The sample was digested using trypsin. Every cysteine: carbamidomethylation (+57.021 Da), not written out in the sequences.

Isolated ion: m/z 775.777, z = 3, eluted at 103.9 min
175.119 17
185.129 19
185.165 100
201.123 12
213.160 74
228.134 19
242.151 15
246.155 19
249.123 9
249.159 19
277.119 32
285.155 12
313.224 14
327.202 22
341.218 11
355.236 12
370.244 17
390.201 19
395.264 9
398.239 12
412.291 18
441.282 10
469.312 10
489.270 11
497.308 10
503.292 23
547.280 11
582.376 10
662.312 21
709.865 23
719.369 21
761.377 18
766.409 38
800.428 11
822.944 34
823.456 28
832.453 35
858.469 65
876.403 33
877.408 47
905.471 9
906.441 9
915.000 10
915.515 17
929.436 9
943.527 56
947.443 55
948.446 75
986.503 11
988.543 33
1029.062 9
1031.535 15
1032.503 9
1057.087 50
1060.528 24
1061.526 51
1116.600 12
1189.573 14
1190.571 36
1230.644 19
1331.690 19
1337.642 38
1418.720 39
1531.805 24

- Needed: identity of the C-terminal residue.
  Arginine (R).

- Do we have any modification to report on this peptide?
  Modifications to report: none.

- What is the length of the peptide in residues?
  It contains 23 residues.

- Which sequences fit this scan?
  VLGGLGIAILSTNQGIVTDKEAR
Estimated confidence: firm, 99%

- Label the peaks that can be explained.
  a2+ at 185.165; b2+ at 213.160; y16++ at 858.469; y18++ at 943.527; y21++ at 1057.087; y13+ at 1418.720; y14++ at 766.409; y15++ at 822.944; y9+ at 988.543; y14+ at 1531.805; y13++ at 709.865; y4+ at 503.292; b4+ at 327.202; y6+ at 719.369; y12+ at 1331.690; y11+ at 1230.644; int. LGG at 228.134; int. IA at 185.129; y2+ at 246.155; y1+ at 175.119; int. GIA at 242.151; int. LS at 201.123; y10+ at 1116.600; int. LGIA at 355.236; int. QGIV at 398.239; int. GGLG at 285.155; y7-H2O+ at 800.428; int. LGGL at 341.218; a6+ at 469.312; y17++ at 915.000; b6+ at 497.308

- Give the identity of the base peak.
  The identity of the m/z 185.165 peak is a2+: the first 2 residues (VL), charge 1+, minus CO.

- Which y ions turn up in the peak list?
  y1, y2, y4, y6, y9, y10, y11, y12, y13, y14, y15, y16, y17, y18 and y21.

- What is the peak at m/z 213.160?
  m/z 213.160: b2+, the first 2 residues (VL), charge 1+.

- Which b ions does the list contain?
  b2, b4 and b6.